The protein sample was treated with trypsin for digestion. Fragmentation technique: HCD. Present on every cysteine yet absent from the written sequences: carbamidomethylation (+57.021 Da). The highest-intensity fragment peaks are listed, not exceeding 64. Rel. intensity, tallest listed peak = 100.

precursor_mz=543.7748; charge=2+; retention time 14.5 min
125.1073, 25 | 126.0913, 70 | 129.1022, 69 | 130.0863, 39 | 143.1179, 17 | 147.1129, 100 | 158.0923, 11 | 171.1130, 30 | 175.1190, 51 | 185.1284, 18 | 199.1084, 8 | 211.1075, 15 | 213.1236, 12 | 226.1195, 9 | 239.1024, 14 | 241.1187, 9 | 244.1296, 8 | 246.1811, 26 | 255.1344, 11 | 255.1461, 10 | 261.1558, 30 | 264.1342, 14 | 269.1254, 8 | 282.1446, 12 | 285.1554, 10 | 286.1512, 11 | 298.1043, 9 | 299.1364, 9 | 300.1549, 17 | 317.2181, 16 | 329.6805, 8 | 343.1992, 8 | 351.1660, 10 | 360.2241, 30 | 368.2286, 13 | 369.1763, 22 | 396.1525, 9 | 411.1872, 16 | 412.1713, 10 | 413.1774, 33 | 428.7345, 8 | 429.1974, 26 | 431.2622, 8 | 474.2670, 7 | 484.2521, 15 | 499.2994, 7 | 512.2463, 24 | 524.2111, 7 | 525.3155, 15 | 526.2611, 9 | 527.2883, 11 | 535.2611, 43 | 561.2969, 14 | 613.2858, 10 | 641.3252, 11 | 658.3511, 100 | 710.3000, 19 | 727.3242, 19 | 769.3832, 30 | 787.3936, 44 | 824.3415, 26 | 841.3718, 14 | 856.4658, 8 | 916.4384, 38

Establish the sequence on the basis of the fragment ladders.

The neutral mass is 1085.535 Da for the 2+ precursor at m/z 543.7748.

Series: y; read from: C-terminus; start: water plus a proton (19.018):
y1 147.1129: +128.0951 = K
y2 246.1811: +99.0682 = V
y3 360.2241: +114.0430 = N
y4 474.2670: +114.0429 = N
y5 561.2969: +87.0299 = S
y6 658.3511: +97.0542 = P
y7 787.3936: +129.0425 = E
y8 916.4384: +129.0448 = E
MH+ exceeds the last y ion by 170.10, corresponding to a gap consistent with A + V, or G + L/I

b series, read from the N-terminus, starting from a proton (1.007):
b 171.1130: +170.1057 = a gap consistent with A + V, or G + L/I
b 300.1549: +129.0419 = E
b 429.1974: +129.0425 = E
b 613.2858: +184.0884 = a gap consistent with P + S
b 727.3242: +114.0384 = N
b 841.3718: +114.0476 = N
Mass difference, last b ion to MH+ minus H2O: 227.16 = a gap consistent with K + V

These singly charged ions give only part of the sequence: {170.1057}EEPSNNVK.

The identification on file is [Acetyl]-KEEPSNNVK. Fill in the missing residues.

[Acetyl]-K weighs 170.106, for the gap of 170.1057.
The whole peptide comes to 1085.535 Da, against 1085.535 measured.

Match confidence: almost certain
Peak annotations: [(129.1022, "y1-H2O"), (130.0863, "y1-NH3"), (143.1179, "a1"), (147.1129, "y1"), (171.1130, "b1"), (246.1811, "y2"), (282.1446, "b2-H2O"), (299.1364, "internal-PSN"), (300.1549, "b2"), (329.6805, "y6 2+"), (343.1992, "y3-NH3"), (360.2241, "y3"), (411.1872, "b3-H2O"), (412.1713, "b3-NH3"), (413.1774, "internal-PSNN"), (429.1974, "b3"), (474.2670, "y4"), (512.2463, "internal-PSNNV"), (535.2611, "precursor-NH3 2+"), (561.2969, "y5"), (613.2858, "b5"), (641.3252, "y6-NH3"), (658.3511, "y6"), (710.3000, "b6-NH3"), (727.3242, "b6"), (769.3832, "y7-H2O"), (787.3936, "y7"), (824.3415, "b7-NH3"), (841.3718, "b7"), (916.4384, "y8")]